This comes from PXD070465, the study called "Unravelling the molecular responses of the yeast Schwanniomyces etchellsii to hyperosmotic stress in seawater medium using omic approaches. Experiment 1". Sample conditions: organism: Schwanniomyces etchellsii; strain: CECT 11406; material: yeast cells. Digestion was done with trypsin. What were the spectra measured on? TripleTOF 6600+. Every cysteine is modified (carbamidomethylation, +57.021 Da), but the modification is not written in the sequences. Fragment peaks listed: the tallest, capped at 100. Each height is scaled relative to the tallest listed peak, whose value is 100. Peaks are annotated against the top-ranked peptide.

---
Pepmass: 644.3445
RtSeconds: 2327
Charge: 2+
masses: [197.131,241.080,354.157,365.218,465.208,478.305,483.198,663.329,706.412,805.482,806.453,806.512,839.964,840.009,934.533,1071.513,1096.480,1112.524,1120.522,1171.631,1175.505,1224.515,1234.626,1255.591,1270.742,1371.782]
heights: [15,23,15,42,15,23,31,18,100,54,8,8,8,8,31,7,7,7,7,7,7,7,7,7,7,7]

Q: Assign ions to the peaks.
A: 706.412 (y6), 805.482 (y7), 365.218 (y3), 934.533 (y8), 478.305 (y4), 197.131 (a2)

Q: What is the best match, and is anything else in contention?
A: (-17.03)-QLEEVDIIFAK (prob. 98%)

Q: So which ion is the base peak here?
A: The peak at m/z 706.412 is y6: the last 6 residues (DIIFAK), charge 1+.

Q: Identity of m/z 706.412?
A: The ion y6 gives the peak at m/z 706.412; it corresponds to the last 6 residues (DIIFAK), charge 1+.

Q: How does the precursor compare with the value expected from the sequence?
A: The theoretical value, m/z 644.3452, yields a relative error of -1.1 ppm.

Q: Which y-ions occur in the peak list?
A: y3, y4, y6, y7 and y8.